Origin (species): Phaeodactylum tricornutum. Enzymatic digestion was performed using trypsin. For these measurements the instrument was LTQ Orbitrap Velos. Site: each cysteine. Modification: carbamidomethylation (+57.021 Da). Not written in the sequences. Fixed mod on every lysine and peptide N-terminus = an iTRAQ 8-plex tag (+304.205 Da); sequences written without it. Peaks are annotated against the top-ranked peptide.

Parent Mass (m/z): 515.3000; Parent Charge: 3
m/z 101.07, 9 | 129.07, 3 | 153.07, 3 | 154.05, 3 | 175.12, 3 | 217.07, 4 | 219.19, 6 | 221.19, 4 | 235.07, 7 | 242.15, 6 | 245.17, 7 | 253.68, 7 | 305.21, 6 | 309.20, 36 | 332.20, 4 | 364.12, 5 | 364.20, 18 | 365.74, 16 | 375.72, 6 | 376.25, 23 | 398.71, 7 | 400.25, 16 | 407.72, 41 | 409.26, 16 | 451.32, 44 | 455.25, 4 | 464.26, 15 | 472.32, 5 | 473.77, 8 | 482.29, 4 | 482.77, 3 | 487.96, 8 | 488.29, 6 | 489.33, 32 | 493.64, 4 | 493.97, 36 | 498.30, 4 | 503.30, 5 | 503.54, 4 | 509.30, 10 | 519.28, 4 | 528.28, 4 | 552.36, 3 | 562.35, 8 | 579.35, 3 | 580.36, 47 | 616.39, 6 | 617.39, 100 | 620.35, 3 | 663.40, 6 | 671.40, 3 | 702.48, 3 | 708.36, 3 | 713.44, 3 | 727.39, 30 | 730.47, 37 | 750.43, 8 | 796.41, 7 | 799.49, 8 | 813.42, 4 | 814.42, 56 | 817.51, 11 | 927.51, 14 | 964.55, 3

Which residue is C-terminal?
K, that is, lysine.

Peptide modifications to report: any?
Yes; oxidation on M6.

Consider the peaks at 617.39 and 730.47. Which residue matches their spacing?
Observed 113.08, residue mass 113.08, matched to leucine or isoleucine (L/I).

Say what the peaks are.
y_1 +K 451.32
y_2 +E 580.36
y_3 +M[Oxidation] 727.39
y_3++ 364.20
y_4 +S 814.42
y_4++ 407.72
y_5 +I 927.51
y_5++ 464.26
y_6++ +Q 528.28
b_1 +A 376.25
b_2 +L 489.33
b_3 +Q 617.39
b_4 +I 730.47
b_5 +S 817.51
y_2-H2O 562.35
y_3-CH4SO 663.40
y_3-CH4SO++ 332.20
y_4-CH4SO 750.43
y_4-H2O 796.41
y_4-CH4SO++ 375.72
y_4-H2O++ 398.71
y_5-H2O++ 455.25
y_6-H2O++ 519.28
b_4-NH3 713.44
b_5-H2O 799.49
a_4 702.48
parent-CH4SO+++ 493.97
parent-H2O+++ 509.30
internal SM[Oxidation]-H2O 217.07
internal SM[Oxidation] 235.07
internal LQ 242.15
internal SM[Oxidation]E 364.12
Imm-Q 101.07
whole tag 305.21

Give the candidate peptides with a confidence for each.
ALQISM[Oxidation]EK (prob. 0.99)

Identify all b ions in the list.
b1, b2, b3, b4 and b5.

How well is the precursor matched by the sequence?
-7.7 ppm, based on a calculated m/z of 515.3040.

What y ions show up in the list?
y1, y2, y3, y4, y5 and y6.

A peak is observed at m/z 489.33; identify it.
The identity of the m/z 489.33 peak is b_2: the first 2 residues (AL), charge 1+.